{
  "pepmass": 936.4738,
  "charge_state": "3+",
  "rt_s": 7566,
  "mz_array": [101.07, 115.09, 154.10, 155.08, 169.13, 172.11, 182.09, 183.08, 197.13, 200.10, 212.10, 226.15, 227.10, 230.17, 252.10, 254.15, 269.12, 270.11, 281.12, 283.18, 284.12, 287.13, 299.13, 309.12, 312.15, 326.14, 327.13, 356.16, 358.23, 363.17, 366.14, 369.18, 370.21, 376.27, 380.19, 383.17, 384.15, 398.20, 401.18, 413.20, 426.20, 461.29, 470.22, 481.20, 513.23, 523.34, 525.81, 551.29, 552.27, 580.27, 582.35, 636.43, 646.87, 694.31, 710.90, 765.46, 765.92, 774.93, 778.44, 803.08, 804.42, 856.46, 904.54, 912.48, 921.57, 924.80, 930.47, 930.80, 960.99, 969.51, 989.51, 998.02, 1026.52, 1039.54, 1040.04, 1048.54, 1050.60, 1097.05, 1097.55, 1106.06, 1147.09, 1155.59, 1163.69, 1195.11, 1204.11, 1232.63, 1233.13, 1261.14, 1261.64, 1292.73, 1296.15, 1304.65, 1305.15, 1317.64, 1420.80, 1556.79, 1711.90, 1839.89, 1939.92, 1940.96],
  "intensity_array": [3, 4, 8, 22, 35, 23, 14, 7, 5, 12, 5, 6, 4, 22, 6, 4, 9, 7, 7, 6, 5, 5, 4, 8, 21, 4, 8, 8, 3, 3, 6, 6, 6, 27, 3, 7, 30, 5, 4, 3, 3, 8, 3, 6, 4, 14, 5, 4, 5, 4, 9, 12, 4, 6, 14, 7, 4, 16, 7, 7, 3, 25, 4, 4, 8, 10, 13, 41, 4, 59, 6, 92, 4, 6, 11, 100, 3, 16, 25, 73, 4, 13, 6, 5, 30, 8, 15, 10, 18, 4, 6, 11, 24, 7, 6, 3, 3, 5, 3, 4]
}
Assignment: QASGGPVDTGPEYQQELERELFK[+229.1629], secure, 99%
PTMs: a TMT 6/10/11-plex tag on K23
Elemental formula: C120[13C]4H192N31[15N]O42
Precursor mass error: +0.7 ppm
Share of listed intensity explained: 88%
Bond coverage: 20 of 22
Taxon: Felis catus
Measured neutral mass: 2806.400 Da
What each peak is: 1048.54 (y15++) | 998.02 (y14++) | 1106.06 (y16++) | 969.51 (y13++) | 930.80 (prec-NH3+++) | 169.13 (PV-CO internal) | 1204.11 (y18++) | 384.15 (b5-NH3) | 376.27 (y1) | 856.46 (y11++) | 1097.55 (y16-NH3++) | 1305.15 (y21++ isotope) | 172.11 (a2) | 155.08 (GP internal) | 230.17 (whole tag) | 312.15 (PVD internal) | 1261.64 (y20++ isotope) | 774.93 (y10++) | 1097.05 (y16-H2O++) | 1233.13 (y19++ isotope) | 523.34 (y2) | 182.09 (b2-H2O) | 710.90 (y9++) | 930.47 (prec-H2O+++) | 1155.59 (y17++) | 636.43 (y3) | 200.10 (b2) | 1040.04 (y15-NH3++) | 1304.65 (y21++) | 1261.14 (y20++) | 269.12 (b3-H2O) | 582.35 (y7++) | 327.13 (b4-NH3) | 1232.63 (y19++) | 461.29 (y5++) | 921.57 (y5) | 270.11 (b3-NH3) | 383.17 (b5-H2O) | 183.08 (b2-NH3) | 765.46 (y4) | 369.18 (GPVD internal) | 481.20 (b6-NH3) | 694.31 (b8-H2O) | 1039.54 (y15-H2O++) | 1296.15 (y21-NH3++) | 1163.69 (y7) | 989.51 (y14-NH3++) | 1420.80 (y9) | 525.81 (y6++) | 197.13 (PV internal) | 1195.11 (y18-H2O++) | 287.13 (b3) | 284.12 (GPE internal) | 212.10 (GGP internal) | 401.18 (b5) | 299.13 (SGGP internal) | 904.54 (y5-NH3) | 227.10 (PE internal) | 646.87 (y8++) | 326.14 (b4-H2O) | 765.92 (y10-H2O++) | 254.15 (GPV internal) | 580.27 (b7-NH3) | 1147.09 (y17-NH3++) | 1292.73 (y8) | 960.99 (y13-NH3++) | 101.07 (a1) | 413.20 (PVDT internal) | 470.22 (PVDTG internal) | 1711.90 (y11) | 1050.60 (y6)

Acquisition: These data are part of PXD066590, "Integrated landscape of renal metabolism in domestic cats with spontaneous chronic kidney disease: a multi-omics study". Sample from Felis catus. Conditions of this sample: material: kidney cortex. Protein digestion was performed with trypsin. Spectra were acquired on Orbitrap Fusion Lumos.